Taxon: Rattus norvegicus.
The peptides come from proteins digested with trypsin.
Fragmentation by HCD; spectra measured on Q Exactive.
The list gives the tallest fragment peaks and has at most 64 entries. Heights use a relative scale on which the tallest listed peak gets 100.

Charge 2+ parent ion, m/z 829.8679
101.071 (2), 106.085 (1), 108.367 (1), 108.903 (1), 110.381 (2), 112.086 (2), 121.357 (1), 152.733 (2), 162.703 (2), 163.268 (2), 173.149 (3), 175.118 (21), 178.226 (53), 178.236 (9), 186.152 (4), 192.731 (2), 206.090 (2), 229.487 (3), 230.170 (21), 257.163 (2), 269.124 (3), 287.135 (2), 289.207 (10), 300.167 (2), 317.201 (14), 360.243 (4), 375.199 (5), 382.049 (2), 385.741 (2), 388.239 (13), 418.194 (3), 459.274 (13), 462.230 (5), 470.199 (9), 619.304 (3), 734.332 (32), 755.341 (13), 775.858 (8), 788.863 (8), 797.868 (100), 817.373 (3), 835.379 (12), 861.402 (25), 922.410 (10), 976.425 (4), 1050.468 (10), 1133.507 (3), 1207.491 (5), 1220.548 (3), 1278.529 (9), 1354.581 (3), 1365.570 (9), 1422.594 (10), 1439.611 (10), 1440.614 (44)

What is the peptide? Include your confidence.
[TMT6plex]-SAAC[Carbamidomethyl]DTSQM[Oxidation]SAER
Probability: 0.99
Next best: none close

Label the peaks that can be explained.
175.118 y_1, 375.199 y_3, 462.230 y_4, 317.201 b_1, 388.239 b_2, 459.274 b_3, 619.304 b_4, 734.332 b_5, 835.379 b_6, 922.410 b_7, 1050.468 b_8, 287.135 y_2-NH3, 861.402 y_8-CH4SO, 976.425 y_9-CH4SO, 1207.491 y_11-CH4SO, 1278.529 y_12-CH4SO, 817.373 b_6-H2O, 1133.507 b_9-CH4SO, 289.207 a_1, 360.243 a_2, 797.868 precursor-CH4SO^2+, 101.071 imm Q, 112.086 imm R-NH3, 230.170 tag ion

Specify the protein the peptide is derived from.
Bromodomain adjacent to zinc finger domain protein 1A (Baz1a, F1M4U9), residues 959 to 971.

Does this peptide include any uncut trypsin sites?
There are none.

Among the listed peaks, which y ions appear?
y1, y3 and y4.

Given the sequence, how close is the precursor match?
The computed m/z is 829.8692; the error is therefore -1.6 ppm.